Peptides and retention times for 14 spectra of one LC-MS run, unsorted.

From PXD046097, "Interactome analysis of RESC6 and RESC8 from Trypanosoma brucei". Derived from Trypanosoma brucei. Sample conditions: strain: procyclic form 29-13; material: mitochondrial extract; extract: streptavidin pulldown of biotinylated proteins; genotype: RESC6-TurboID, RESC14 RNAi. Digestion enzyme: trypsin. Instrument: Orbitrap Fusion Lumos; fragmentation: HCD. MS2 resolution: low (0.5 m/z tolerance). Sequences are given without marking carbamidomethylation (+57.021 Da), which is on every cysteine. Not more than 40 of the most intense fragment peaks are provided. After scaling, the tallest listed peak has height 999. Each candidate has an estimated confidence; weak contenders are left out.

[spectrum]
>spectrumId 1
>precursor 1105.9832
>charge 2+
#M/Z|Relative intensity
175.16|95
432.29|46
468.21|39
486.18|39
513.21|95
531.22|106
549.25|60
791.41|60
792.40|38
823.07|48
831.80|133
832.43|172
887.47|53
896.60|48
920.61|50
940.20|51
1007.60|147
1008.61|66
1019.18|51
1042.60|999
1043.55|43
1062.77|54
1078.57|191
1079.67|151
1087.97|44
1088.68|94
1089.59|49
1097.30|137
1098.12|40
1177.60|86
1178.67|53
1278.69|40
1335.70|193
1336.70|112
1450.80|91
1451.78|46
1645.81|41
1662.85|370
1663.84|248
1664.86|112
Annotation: 432.29 [y3], 791.41 [y6], 920.61 [y7], 1007.60 [y8], 1078.57 [y9], 1177.60 [y10], 1278.69 [y11], 1335.70 [y12], 1450.80 [y13], 1662.85 [y15], 831.80 [y15(2+)], 896.60 [y16(2+)], 940.20 [y17(2+)], 1062.77 [y20(2+)], 549.25 [b6], 1645.81 [y15-NH3], 823.07 [y15-H2O(2+)], 887.47 [y16-H2O(2+)], 531.22 [b6-H2O], 175.16 [b2 or y1], 1097.30 [prec-H2O(2+)], 792.40 [y6 13C], 1008.61 [y8 13C], 1079.67 [y9 13C], 1178.67 [y10 13C], 1336.70 [y12 13C], 1451.78 [y13 13C], 1663.84 [y15 13C]
Candidate peptides: {"SSGTSEPDDGTVASETEEKER": 0.99}
RT: 24.4 min

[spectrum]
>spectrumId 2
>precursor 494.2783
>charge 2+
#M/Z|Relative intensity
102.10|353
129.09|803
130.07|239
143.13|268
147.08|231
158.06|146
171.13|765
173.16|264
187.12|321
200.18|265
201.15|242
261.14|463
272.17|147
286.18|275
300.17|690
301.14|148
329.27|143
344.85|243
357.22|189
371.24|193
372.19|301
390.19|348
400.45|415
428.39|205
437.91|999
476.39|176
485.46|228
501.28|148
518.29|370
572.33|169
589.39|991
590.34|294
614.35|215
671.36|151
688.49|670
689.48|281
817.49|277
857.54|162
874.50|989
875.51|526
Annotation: 147.08 [y1], 261.14 [y2], 390.19 [y3], 518.29 [y4], 589.39 [y5], 688.49 [y6], 344.85 [y6(2+)], 817.49 [y7], 874.50 [y8], 437.91 [y8(2+)], 171.13 [b2], 300.17 [b3], 129.09 [y1-H2O], 372.19 [y3-H2O], 501.28 [y4-NH3], 572.33 [y5-NH3], 286.18 [y5-H2O(2+)], 671.36 [y6-NH3], 857.54 [y8-NH3], 143.13 [a2], 272.17 [a3], 371.24 [a4], 485.46 [prec-H2O(2+)], 590.34 [y5 13C], 689.48 [y6 13C], 875.51 [y8 13C]
Candidate peptides: {"LGEVAKENK": 0.99}
RT: 19.0 min

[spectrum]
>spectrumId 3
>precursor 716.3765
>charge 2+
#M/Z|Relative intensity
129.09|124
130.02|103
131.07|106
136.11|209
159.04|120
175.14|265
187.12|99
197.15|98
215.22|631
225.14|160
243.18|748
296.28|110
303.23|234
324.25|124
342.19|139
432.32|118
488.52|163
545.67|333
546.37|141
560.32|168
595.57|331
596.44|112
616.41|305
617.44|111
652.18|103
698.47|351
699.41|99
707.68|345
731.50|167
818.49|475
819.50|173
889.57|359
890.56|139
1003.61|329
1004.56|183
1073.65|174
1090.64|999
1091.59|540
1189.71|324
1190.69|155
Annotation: 175.14 [y1], 303.23 [y2], 432.32 [y3], 616.41 [y5], 731.50 [y6], 818.49 [y7], 889.57 [y8], 1003.61 [y9], 1090.64 [y10], 1189.71 [y11], 595.57 [y11(2+)], 652.18 [y12(2+)], 243.18 [b2], 342.19 [b3], 1073.65 [y10-NH3], 225.14 [b2-H2O], 324.25 [b3-H2O], 215.22 [a2], 545.67 [y10(2+) or y4], 707.68 [prec-H2O(2+)], 617.44 [y5 13C], 819.50 [y7 13C], 890.56 [y8 13C], 1004.56 [y9 13C], 1091.59 [y10 13C], 1190.69 [y11 13C]
Candidate peptides: {"ELVSNASDALEKR": 0.99}
RT: 33.4 min

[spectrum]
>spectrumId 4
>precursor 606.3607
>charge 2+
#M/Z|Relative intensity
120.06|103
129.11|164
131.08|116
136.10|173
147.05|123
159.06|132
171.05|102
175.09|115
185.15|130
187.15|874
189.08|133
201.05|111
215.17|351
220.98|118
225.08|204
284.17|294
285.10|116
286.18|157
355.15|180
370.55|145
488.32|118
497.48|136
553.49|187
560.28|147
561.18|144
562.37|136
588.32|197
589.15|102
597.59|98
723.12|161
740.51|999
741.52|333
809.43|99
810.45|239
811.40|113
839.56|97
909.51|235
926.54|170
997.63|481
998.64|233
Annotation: 175.09 [y1], 740.51 [y6], 839.56 [y7], 926.54 [y8], 997.63 [y9], 215.17 [b2], 286.18 [b3], 810.45 [b8], 909.51 [y8-NH3], 355.15 [b4-H2O], 187.15 [a2], 597.59 [prec-H2O(2+)], 741.52 [y6 13C], 811.40 [b8 13C], 998.64 [y9 13C]
Candidate peptides: {"TIASVPLQQVR": 0.99}
RT: 42.2 min

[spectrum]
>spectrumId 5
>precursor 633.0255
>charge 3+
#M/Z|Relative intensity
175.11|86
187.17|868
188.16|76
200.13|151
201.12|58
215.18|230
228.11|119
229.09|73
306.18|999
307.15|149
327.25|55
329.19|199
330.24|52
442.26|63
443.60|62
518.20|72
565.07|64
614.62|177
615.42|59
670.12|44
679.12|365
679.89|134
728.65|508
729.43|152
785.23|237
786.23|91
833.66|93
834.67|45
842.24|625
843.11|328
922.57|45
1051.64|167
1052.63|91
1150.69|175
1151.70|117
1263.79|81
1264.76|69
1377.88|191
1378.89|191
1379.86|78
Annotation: 175.11 [y1], 306.18 [y2], 518.20 [y4], 565.07 [y9(2+)], 614.62 [y10(2+)], 679.12 [y11(2+)], 728.65 [y12(2+)], 785.23 [y13(2+)], 842.24 [y14(2+)], 215.18 [b2], 329.19 [b3], 442.26 [b4], 187.17 [a2]
Candidate peptides: {"TLNLVEVLELVRPDMR": 0.99}
RT: 82.2 min

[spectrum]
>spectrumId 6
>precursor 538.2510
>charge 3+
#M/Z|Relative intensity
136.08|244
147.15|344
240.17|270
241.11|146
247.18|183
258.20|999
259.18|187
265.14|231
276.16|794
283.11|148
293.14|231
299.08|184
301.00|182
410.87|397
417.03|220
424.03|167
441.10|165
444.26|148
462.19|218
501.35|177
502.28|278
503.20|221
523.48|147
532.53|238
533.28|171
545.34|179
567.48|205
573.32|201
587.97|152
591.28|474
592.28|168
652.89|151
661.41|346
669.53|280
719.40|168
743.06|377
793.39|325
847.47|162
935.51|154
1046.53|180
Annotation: 147.15 [y1], 276.16 [y2], 462.19 [y4], 591.28 [y5], 719.40 [y6], 410.87 [y7(2+)], 935.51 [y8], 661.41 [y11(2+)], 743.06 [y12(2+)], 793.39 [b6], 669.53 [b11(2+)], 258.20 [y2-H2O], 444.26 [y4-H2O], 573.32 [y5-H2O], 523.48 [y9-H2O(2+)], 587.97 [y10-H2O(2+)], 533.28 [b4-NH3], 567.48 [b9-H2O(2+)], 136.08 [Y immonium], 592.28 [y5 13C]
Candidate peptides: {"KYEEQDTKEADEK": 0.99}
RT: 17.3 min

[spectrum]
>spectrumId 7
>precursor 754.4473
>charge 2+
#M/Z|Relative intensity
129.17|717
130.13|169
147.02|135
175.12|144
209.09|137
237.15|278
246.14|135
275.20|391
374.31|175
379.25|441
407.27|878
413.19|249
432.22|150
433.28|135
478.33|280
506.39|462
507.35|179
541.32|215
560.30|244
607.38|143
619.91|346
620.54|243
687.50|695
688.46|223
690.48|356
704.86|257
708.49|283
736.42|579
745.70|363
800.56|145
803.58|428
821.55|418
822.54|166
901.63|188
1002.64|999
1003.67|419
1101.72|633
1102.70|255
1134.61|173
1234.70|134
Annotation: 147.02 [y1], 275.20 [y2], 374.31 [y3], 687.50 [y6], 800.56 [y7], 901.63 [y8], 1002.64 [y9], 1101.72 [y10], 619.91 [y11(2+)], 704.86 [y13(2+)], 407.27 [b4], 506.39 [b5], 607.38 [b6], 708.49 [b7], 821.55 [b8], 1134.61 [b11], 690.48 [b7-H2O], 803.58 [b8-H2O], 129.17 [a2], 478.33 [a5], 745.70 [prec-H2O(2+)], 507.35 [b5 13C], 688.46 [y6 13C], 822.54 [b8 13C], 1003.67 [y9 13C], 1102.70 [y10 13C]
Candidate peptides: {"VGLHVTTIPSEVKK": 0.99}
RT: 34.7 min

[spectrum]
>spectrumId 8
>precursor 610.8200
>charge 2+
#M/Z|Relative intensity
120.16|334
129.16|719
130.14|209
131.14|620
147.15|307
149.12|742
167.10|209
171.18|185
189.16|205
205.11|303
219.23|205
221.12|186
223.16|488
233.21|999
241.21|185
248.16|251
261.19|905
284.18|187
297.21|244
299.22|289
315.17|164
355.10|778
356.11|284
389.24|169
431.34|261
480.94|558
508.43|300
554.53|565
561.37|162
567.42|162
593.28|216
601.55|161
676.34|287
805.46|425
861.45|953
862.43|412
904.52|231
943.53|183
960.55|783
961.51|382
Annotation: 147.15 [y1], 561.37 [y5], 676.34 [y6], 861.45 [y8], 431.34 [y8(2+)], 960.55 [y9], 554.53 [y10(2+)], 129.16 [y1-H2O], 233.21 [a2], 389.24 [a4], 261.19 [y2 or b2], 480.94 [y9(2+) or b9(2+)], 943.53 [b9-NH3 or y9-NH3], 120.16 [F immonium], 862.43 [y8 13C], 961.51 [y9 13C]
Candidate peptides: {"IFVGKDENGNK": 0.99}
RT: 23.6 min

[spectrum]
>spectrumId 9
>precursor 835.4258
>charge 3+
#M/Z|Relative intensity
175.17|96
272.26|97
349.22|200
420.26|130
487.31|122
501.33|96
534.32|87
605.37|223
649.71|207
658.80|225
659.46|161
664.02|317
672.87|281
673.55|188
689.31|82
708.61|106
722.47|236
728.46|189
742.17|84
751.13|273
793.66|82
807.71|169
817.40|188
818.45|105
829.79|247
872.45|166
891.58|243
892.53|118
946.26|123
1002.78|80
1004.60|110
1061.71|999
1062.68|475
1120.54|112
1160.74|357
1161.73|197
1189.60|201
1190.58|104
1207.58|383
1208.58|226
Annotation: 175.17 [y1], 501.33 [y5], 728.46 [y7], 891.58 [y8], 1004.60 [y9], 1061.71 [y10], 1160.74 [y11], 649.71 [y12(2+)], 817.40 [y15(2+)], 659.46 [y18(3+)], 872.45 [b7], 487.31 [b8(2+)], 1120.54 [b9], 1207.58 [b10], 672.87 [b11(2+)], 722.47 [b12(2+)], 751.13 [b13(2+)], 807.71 [b14(2+)], 946.26 [b16(2+)], 1002.78 [b17(2+)], 1189.60 [b10-H2O], 664.02 [b11-H2O(2+)], 829.79 [prec-H2O(3+)], 892.53 [y8 13C], 1062.68 [y10 13C], 1161.73 [y11 13C], 1208.58 [b10 13C]
Candidate peptides: {"EEDRLNDTFSHVGLYNIVVGAR": 0.99}
RT: 57.8 min

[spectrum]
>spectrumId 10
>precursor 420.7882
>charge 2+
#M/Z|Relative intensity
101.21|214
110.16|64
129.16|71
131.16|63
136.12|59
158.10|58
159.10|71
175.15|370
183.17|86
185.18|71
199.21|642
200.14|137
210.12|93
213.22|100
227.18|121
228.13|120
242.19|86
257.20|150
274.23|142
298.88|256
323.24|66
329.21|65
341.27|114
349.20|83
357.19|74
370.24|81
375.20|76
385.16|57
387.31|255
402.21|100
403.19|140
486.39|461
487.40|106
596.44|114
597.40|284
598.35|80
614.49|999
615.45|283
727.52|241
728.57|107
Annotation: 175.15 [y1], 274.23 [y2], 387.31 [y3], 486.39 [y4], 614.49 [y5], 727.52 [y6], 227.18 [b2], 158.10 [y1-NH3], 257.20 [y2-NH3], 370.24 [y3-NH3], 596.44 [y5-H2O], 597.40 [y5-NH3], 199.21 [a2], 487.40 [y4 13C], 598.35 [y5-NH3 13C], 615.45 [y5 13C], 728.57 [y6 13C]
Candidate peptides: {"LLQVLVR": 0.99}
RT: 47.9 min

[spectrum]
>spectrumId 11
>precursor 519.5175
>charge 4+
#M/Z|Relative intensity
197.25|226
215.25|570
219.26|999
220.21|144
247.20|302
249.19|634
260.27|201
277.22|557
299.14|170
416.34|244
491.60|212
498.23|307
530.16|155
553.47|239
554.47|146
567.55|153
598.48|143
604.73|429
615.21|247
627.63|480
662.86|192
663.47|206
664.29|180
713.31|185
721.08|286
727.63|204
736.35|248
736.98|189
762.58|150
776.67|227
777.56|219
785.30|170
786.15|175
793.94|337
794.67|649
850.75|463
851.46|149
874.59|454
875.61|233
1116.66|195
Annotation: 260.27 [y2], 416.34 [y4], 553.47 [y5], 277.22 [y5(2+)], 777.56 [y7], 874.59 [y8], 1116.66 [y10], 627.63 [y11(2+)], 662.86 [y12(2+)], 736.35 [y13(2+)], 491.60 [y13(3+)], 793.94 [y14(2+)], 850.75 [y15(2+)], 247.20 [b2], 727.63 [y13-H2O(2+)], 219.26 [a2], 875.61 [y8 13C]
Candidate peptides: {"VFEIDFAHNQPSHHGVIK": 0.99}
RT: 40.7 min

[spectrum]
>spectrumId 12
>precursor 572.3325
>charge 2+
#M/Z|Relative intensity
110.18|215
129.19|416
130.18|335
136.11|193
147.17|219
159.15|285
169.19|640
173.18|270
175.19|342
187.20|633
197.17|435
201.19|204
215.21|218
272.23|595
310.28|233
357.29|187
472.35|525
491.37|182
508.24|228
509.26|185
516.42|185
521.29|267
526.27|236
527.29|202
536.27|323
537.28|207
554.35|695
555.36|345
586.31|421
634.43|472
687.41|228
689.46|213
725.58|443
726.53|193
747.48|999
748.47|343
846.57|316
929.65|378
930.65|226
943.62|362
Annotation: 175.19 [y1], 521.29 [y4], 634.43 [y5], 747.48 [y6], 846.57 [y7], 943.62 [y8], 472.35 [y8(2+)], 201.19 [b2], 173.18 [a2], 748.47 [y6 13C]
Candidate peptides: {"LSPVLLCVSR": 0.99}
RT: 50.8 min

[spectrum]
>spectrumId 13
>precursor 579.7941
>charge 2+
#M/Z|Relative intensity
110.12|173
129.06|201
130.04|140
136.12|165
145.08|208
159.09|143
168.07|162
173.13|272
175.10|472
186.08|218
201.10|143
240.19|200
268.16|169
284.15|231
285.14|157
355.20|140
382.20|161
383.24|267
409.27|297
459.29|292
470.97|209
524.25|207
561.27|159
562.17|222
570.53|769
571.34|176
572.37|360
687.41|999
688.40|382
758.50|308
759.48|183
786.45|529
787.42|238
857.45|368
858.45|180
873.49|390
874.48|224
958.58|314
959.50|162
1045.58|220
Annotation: 175.10 [y1], 409.27 [y3], 524.25 [y4], 687.41 [y5], 786.45 [y6], 857.45 [y7], 958.58 [y8], 1045.58 [y9], 201.10 [b2], 470.97 [y8-H2O(2+)], 284.15 [b3-H2O], 355.20 [b4-H2O], 173.13 [a2], 570.53 [prec-H2O(2+)], 136.12 [Y immonium], 688.40 [y5 13C], 787.42 [y6 13C], 858.45 [y7 13C], 959.50 [y8 13C]
Candidate peptides: {"LSTAVYDAYR": 0.99}
RT: 37.9 min

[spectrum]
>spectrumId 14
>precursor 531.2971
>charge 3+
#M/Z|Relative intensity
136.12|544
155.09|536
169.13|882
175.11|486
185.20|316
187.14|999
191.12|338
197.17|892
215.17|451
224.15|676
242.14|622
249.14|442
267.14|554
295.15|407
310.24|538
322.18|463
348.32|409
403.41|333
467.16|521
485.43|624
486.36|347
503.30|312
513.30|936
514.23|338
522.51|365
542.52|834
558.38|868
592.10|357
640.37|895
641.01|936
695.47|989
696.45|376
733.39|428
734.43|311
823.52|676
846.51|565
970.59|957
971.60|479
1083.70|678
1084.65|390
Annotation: 175.11 [y1], 558.38 [y5], 695.47 [y6], 823.52 [y7], 970.59 [y8], 1083.70 [y9], 542.52 [y9(2+)], 592.10 [y10(2+)], 640.37 [y11(2+)], 155.09 [b2], 242.14 [b3], 224.15 [b3-H2O], 295.15 [b4-H2O], 696.45 [y6 13C], 971.60 [y8 13C], 1084.65 [y9 13C]
Candidate peptides: {"GPSAPVLFQHGLVNR": 0.99}
RT: 48.0 min